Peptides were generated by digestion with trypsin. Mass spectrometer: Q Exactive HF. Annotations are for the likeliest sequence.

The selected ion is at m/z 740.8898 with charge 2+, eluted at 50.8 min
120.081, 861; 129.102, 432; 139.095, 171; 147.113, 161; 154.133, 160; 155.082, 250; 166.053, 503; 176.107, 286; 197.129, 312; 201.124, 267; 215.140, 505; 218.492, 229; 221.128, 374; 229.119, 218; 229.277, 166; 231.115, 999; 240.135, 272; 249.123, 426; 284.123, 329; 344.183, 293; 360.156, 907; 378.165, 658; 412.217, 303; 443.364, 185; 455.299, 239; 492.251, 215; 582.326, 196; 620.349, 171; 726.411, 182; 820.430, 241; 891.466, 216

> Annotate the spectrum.
231.115 (b2-H2O) | 360.156 (b3-H2O) | 120.081 (F immonium) | 378.165 (b3) | 166.053 (y1) | 249.123 (b2) | 221.128 (a2) | 344.183 (int. TEI) | 201.124 (y2-CH4SO) | 820.430 (y8) | 891.466 (y9) | 492.251 (y5) | 620.349 (y6)

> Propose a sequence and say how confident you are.
FTEIVAAEKLGGVM(+15.99) (99%)

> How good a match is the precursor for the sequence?
+0.5 ppm, based on a calculated m/z of 740.8894.

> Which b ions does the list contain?
b2 and b3.

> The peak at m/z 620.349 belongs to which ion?
You are looking at y6 at m/z 620.349, which corresponds to the last 6 residues (KLGGVM), charge 1+.